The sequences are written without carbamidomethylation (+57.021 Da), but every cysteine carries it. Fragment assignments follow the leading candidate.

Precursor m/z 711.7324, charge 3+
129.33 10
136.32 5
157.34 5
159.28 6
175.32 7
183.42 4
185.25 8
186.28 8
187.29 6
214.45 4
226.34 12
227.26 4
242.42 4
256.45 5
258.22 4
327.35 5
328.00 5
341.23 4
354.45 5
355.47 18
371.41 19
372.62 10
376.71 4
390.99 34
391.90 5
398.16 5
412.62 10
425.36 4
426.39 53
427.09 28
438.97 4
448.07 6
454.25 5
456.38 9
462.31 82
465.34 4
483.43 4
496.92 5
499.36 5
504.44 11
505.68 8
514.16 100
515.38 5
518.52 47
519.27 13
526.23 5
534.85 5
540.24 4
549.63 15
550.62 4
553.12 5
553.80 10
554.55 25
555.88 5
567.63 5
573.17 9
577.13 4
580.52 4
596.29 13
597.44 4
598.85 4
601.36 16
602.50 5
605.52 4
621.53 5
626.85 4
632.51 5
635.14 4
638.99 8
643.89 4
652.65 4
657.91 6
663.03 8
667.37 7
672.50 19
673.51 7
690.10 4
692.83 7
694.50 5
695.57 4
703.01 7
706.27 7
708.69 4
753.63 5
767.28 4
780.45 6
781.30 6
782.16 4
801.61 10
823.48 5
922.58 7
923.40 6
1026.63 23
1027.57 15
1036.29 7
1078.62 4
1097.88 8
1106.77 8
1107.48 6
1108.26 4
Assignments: 514.16 is y(9)++ | 426.39 is b(9)++ | 518.52 is b(11)++ | 390.99 is b(8)++ | 1026.63 is y(9) | 371.41 is y(3) | 672.50 is y(6) | 355.47 is b(7)++ | 601.36 is y(5) | 549.63 is y(10)++ | 1027.57 is y(9) M+1 | 596.29 is b(6) | 801.61 is y(7) | 553.80 is b(12)++ | 1106.77 is b(12) | 922.58 is b(10) | 175.32 is y(1) | 673.51 is y(6) M+1 | 780.45 is b(8) | 597.44 is b(6) M+1
First choice: VRPGSVLAAALAPQEATEPVR with an M+1 precursor (prob. 0.85); else none of these (prob. 0.15)
Mods: none | Elemental formula: C93H158N28O29 | Organism: Mus musculus

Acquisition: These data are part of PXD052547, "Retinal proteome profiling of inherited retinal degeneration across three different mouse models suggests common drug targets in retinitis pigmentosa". The origin of the sample is Mus musculus. The study profiles the retinal proteome of three inherited retinal degeneration mouse models (rd10, RhoP23H/WT and Rpe65 knockout) against age- and sex-matched wild-type mice to find shared disease pathways and drug targets in retinitis pigmentosa. Cohorts were raised at two institutions and measured in three facilities with data-dependent or data-independent acquisition. The runs here are P23H heterozygous retinas from one data-dependent acquisition cohort. Recorded for this sample: material: retina; genotype: RhoP23H/WT heterozygous; health: retinitis pigmentosa model (autosomal dominant). Digestion: trypsin. The peptide ions were fragmented by HCD; the mass spectrometer was Orbitrap Fusion Lumos. Fragments were measured at unit resolution, so match them within 0.5 m/z.